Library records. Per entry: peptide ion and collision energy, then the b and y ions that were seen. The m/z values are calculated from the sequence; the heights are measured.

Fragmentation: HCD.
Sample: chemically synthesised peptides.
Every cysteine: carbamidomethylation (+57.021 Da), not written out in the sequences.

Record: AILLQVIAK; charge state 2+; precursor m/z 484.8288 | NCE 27
147.113	20	y1
185.128	380	b2
218.150	50	y2
298.213	130	b3
331.234	50	y3
392.768	110	y7^2
411.297	10	b4
430.302	60	y4
449.310	10	y8^2
558.361	260	y5
638.424	40	b6
671.445	450	y6
784.529	999	y7

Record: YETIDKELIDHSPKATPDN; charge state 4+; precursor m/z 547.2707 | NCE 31
133.061	999	y1
248.088	92	y2
293.113	722	b2
345.140	338	y3
371.690	31	y7^2
394.161	123	b3
415.206	46	y8^2
440.208	31	b7^2
446.188	31	y4
453.226	61	b11^3
482.237	61	b12^3
483.736	61	y9^2
522.270	31	y14^3
597.791	77	y11^2
614.648	123	b16^3
631.990	369	y17^3
645.320	61	y6
654.333	92	y12^2
675.004	138	y18^3
679.335	184	b11^2
685.341	292	b18^3
718.854	46	y13^2
722.851	46	b12^2
742.373	292	y7
782.902	31	y14^2
829.405	108	y8
835.425	31	b14^2
840.415	138	y15^2
879.409	46	b7
921.468	46	b16^2
992.494	31	b8
1220.604	15	b10

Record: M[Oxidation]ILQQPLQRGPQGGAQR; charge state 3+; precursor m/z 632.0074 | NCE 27
175.119	10	y1
261.127	240	b2
357.188	10	y7^2
374.211	210	b3
463.749	50	y9^2
488.258	10	y5
502.269	60	b4
527.779	30	y10^2
584.321	20	y11^2
630.328	60	b5
632.847	999	y12^2
696.876	400	y13^2
713.369	20	y7
760.904	609	y14^2
770.390	20	y8
817.448	819	y15^2
873.990	50	y16^2

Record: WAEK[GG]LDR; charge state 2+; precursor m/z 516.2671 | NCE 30
175.119	320	y1
258.124	280	b2
290.146	190	y2
323.188	20	y4^2
387.166	50	b3
387.709	50	y5^2
403.230	350	y3
423.227	70	y6^2
629.304	30	b4
645.368	330	y4
742.388	30	b5
774.410	939	y5
845.448	999	y6

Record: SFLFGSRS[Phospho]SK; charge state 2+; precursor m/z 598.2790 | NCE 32
147.113	90	y1
235.108	999	b2
348.192	370	b3
644.276	30	y5
701.298	190	y6
795.415	40	b7
848.366	300	y7
961.450	130	y8

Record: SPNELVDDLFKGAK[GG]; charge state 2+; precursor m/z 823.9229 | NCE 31
185.092	170	b2
261.156	500	y1
299.135	80	b3
332.193	110	y2
389.214	310	y3
428.178	719	b4
517.309	470	y4
541.262	579	b5
640.330	230	b6
664.378	330	y5
674.859	30	y11^2
731.880	60	y12^2
755.357	60	b7
777.462	210	y6
780.407	290	y13^2
870.384	100	b8
892.489	270	y7
983.468	70	b9
1007.516	999	y8
1106.584	859	y9
1130.536	50	b10
1219.668	390	y10
1315.653	50	b12
1348.711	120	y11
1386.690	80	b13
1462.754	110	y12

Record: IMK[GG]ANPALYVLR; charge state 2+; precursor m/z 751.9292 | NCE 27
175.119	120	y1
387.271	130	y3
487.270	430	b3
550.335	230	y4
558.307	180	b4
629.867	629	y10^2
672.350	220	b5
695.387	659	y11^2
831.509	919	y7
945.552	639	y8
953.524	120	b8
1016.589	999	y9
1258.727	270	y10

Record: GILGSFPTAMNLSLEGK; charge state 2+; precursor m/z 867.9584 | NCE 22
171.113	30	b2
204.134	50	y2
284.197	60	b3
333.177	50	y3
341.218	40	b4
428.250	110	b5
446.261	30	y4
533.293	60	y5
575.319	330	b6
580.803	80	y11^2
646.377	20	y6
654.337	100	y12^2
672.372	10	b7
726.364	90	y14^2
760.420	60	y7
773.419	20	b8
782.906	280	y15^2
839.448	10	y16^2
844.456	30	b9
891.460	80	y8
962.498	40	y9
975.497	20	b10
1063.545	40	y10
1160.598	999	y11
1202.624	20	b12
1307.666	140	y12
1394.698	50	y13
1451.720	70	y14
1531.782	10	b15

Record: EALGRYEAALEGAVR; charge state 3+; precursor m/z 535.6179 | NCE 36
175.119	290	y1
201.087	100	b2
274.187	60	y2
322.690	30	y6^2
345.224	60	y3
345.682	10	b6^2
371.193	10	b4
402.246	949	y4
527.294	20	b5
531.289	999	y5
617.831	20	y11^2
644.373	480	y6
646.341	270	y12^2
690.357	50	b6
702.883	390	y13^2
715.410	190	y7
738.402	90	y14^2
786.447	120	y8
819.400	90	b7
890.437	110	b8
961.474	200	b9
1074.558	30	b10
1078.553	30	y10